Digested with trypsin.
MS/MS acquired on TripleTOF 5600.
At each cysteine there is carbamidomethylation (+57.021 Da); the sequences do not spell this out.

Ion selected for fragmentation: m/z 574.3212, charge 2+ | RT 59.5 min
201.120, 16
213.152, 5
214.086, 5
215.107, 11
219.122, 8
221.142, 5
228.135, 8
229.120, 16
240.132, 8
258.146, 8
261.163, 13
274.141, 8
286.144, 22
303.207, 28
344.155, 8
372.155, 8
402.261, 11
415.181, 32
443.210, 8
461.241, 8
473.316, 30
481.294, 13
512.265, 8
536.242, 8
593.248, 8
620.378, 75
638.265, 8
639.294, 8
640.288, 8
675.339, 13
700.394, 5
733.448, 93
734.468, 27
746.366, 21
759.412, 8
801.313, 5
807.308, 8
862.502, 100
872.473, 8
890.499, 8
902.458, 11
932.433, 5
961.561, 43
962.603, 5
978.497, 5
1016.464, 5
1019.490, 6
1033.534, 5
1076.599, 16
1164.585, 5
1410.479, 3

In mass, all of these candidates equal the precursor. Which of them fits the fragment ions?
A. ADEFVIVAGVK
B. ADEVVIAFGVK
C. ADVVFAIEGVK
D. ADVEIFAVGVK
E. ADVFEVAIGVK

Selected: D, ADVEIFAVGVK. b and y ion matches: 7 for A, 8 for B, 7 for C, 13 for D and 7 for E.

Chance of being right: 0.99
Peak annotations:
228.135 internal AVG
229.120 internal VE
258.146 a3
286.144 b3
303.207 y3
415.181 b4
461.241 internal EIFA
473.316 y5
481.294 y9 2+
620.378 y6
675.339 b6
733.448 y7
746.366 b7
862.502 y8
902.458 b9
961.561 y9
1076.599 y10